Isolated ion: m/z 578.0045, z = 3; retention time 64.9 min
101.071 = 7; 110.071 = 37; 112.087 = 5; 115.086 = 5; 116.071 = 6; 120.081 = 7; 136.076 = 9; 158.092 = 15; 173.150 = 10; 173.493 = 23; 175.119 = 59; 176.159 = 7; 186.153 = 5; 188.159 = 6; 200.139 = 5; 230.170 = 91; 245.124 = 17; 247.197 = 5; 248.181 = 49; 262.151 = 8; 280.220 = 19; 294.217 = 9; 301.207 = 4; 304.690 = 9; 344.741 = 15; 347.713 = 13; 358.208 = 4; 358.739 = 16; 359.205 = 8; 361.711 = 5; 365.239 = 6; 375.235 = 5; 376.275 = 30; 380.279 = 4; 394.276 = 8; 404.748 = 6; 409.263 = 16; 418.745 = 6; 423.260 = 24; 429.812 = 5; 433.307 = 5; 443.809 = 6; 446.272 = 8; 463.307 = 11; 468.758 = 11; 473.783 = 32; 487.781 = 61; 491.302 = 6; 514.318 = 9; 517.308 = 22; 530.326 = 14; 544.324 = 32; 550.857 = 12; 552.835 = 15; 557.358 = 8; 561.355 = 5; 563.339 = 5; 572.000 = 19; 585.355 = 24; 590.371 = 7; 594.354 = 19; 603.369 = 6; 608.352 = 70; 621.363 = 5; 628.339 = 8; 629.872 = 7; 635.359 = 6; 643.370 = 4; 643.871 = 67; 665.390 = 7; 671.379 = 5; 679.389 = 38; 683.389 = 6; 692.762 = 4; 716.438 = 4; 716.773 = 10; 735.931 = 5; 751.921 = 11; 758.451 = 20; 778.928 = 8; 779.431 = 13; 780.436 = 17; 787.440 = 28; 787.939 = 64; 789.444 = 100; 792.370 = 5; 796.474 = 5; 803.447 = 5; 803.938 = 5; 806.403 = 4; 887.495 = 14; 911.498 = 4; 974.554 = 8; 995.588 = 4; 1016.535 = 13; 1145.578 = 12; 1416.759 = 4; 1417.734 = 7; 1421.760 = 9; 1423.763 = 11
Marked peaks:
101.071: imm. Q
112.087: imm. R-17
158.092: y1-17
175.119: y1
230.170: cleaved tag
245.124: y2-17
262.151: y2
294.217: b1(2+)
358.208: y3-17
358.739: b2(2+)
375.235: y3
423.260: b3(2+)
446.272: y4
487.781: b4(2+)
517.308: y5
544.324: b5(2+)
572.000: p-18(3+)
608.352: b6(2+)
628.339: y6-17
635.359: b7-17(2+)
643.871: b7(2+)
679.389: b8(2+)
735.931: b9(2+)
758.451: y7
887.495: y8
974.554: b4
1016.535: y9
1145.578: y10
Best hit: [+229.1629]-K[+229.1629]EEELQAALSR
Estimated confidence: almost certain, 99%
Modifications: a TMT 6/10/11-plex tag on the N-terminus and a TMT 6/10/11-plex tag on K1
Error: -0.9 ppm
Explained intensity: 43%
Bond coverage: 10 of 10
Measured neutral mass: 1730.992 Da
Residues the ladder does not order: none

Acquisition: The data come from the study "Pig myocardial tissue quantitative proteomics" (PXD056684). The biological material was derived from Sus scrofa domesticus. The peptides come from proteins digested with trypsin. Fragmentation: HCD; instrument: Orbitrap Fusion.